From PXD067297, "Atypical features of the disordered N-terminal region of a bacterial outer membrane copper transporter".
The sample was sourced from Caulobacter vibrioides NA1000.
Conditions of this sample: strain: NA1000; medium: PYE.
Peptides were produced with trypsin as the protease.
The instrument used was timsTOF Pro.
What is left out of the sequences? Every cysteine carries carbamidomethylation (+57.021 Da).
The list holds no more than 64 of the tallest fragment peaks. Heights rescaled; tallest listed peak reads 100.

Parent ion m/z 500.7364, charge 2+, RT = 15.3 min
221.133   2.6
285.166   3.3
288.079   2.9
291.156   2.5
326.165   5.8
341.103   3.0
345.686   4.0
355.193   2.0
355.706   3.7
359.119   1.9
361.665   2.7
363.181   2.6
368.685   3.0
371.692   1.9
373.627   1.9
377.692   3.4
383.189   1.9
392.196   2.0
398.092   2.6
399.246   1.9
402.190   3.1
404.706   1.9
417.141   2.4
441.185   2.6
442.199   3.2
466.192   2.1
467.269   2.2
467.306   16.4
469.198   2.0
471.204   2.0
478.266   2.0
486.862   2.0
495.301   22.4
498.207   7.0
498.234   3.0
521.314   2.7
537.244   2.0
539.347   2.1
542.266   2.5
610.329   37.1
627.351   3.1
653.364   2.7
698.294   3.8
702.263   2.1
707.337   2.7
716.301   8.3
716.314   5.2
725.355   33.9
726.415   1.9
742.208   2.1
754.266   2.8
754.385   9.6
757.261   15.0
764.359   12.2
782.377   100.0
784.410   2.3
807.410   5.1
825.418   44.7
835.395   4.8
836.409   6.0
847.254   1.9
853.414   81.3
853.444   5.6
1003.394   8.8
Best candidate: RQPIDDGAE
Assignment confidence: high
Modifications: none | Intensity explained: 70% | Backbone bonds with an ion: 6 of 8 | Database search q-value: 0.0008 | From protein: Large ribosomal subunit assembly factor BipA (bipA, A0A0H3C6J8) | Residues: 267-275 | Protein's organism: Caulobacter vibrioides | Neutral mass: 999.458 Da | Order not fixed by the main ion series: R1-Q2, P3-I4
Labelled peaks: 285.17 b2; 359.12 int. DDGA; 363.18 b6^2+; 467.31 a4; 495.30 b4; 610.33 b5; 698.29 y7-H2O; 716.31 y7; 725.36 b6; 754.39 a7; 764.36 b7-H2O; 782.38 b7; 825.42 a8; 835.40 b8-H2O; 853.41 b8